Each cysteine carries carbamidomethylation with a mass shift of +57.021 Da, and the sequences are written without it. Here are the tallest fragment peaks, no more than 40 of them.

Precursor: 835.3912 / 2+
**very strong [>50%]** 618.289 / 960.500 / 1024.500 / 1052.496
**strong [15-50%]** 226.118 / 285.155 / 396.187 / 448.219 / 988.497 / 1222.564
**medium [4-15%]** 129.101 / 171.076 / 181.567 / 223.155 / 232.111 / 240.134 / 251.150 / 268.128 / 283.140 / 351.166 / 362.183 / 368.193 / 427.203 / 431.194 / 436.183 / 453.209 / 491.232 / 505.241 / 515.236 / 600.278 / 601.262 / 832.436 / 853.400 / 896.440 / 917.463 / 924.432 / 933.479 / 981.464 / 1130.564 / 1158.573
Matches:
1) M[Oxidation]GPRGPP[Oxidation]GAAGAP[Oxidation]GPQGF	outside chance, 30%
Assignments:
* 1052.496 = b12
* 618.289 = y6
* 1024.500 = a12
* 988.497 = b12-CH4SO
* 448.219 = y4
* 396.187 = internal P[Oxidation]GPQ
* 226.118 = internal PQ
* 1222.564 = b14
* 431.194 = y4-NH3
* 981.464 = b11
* 453.209 = internal P[Oxidation]GPQG
* 171.076 = internal P[Oxidation]G
* 505.241 = y5
* 283.140 = internal GPQ
* 601.262 = y6-NH3
* 917.463 = b11-CH4SO
* 853.400 = b9
* 1158.573 = b14-CH4SO
* 924.432 = b10
* 491.232 = b11++
* 351.166 = y3
* 896.440 = a10
* 427.203 = b9++
* 515.236 = b5
* 268.128 = internal GPP[Oxidation]

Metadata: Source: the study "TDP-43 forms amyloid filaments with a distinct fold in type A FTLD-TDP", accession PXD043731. Sample: Homo sapiens. Proteolysis: chymotrypsin. Instrument = Orbitrap Eclipse; fragmentation = HCD.